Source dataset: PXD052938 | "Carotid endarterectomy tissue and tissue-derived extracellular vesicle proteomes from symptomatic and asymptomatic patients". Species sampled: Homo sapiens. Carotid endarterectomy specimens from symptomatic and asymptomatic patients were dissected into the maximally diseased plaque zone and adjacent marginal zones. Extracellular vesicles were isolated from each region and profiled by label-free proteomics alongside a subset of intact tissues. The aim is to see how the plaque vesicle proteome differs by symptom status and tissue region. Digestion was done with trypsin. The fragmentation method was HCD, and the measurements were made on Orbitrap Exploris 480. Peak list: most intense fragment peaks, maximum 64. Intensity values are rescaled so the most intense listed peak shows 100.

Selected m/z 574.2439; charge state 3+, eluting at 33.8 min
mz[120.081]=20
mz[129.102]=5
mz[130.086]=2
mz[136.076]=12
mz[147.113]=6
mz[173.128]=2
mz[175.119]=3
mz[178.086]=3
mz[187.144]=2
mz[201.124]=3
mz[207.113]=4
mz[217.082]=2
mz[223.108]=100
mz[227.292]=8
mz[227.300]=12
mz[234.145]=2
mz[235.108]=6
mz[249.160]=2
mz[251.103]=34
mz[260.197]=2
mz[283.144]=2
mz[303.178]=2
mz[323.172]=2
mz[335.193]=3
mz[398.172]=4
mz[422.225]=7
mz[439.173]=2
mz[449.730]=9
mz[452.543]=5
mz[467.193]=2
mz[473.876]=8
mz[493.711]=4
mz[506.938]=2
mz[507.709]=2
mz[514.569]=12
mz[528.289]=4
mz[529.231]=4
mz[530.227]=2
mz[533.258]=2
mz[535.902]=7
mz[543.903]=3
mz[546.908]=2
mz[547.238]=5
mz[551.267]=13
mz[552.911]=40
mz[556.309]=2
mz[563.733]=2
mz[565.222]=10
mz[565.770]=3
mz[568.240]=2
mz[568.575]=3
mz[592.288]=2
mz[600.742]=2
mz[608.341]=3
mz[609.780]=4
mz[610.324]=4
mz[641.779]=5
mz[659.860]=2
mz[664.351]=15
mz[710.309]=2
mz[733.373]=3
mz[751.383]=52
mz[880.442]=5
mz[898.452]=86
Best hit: DWHGVPGQVDAAM(ox)AGR and a calcium ion in place of two protons (+37.947 Da), position not fixed by the fragments [35%]
Interpreted peaks: 175.119 y1 | 303.178 y3 | 592.288 y6 | 563.733 y11^2 | 641.779 y13^2 | 710.309 y14^2 | 473.876 y14^3 | 535.902 y15^3 | 439.173 b3 | 565.222 b10^2 | 600.742 b11^2 | 528.289 y6-CH4SO | 609.780 y13-CH4SO^2 | 552.911 precursor-CH4SO^3 | 568.240 precursor-H2O^3 | 568.575 precursor-H2O^3 13C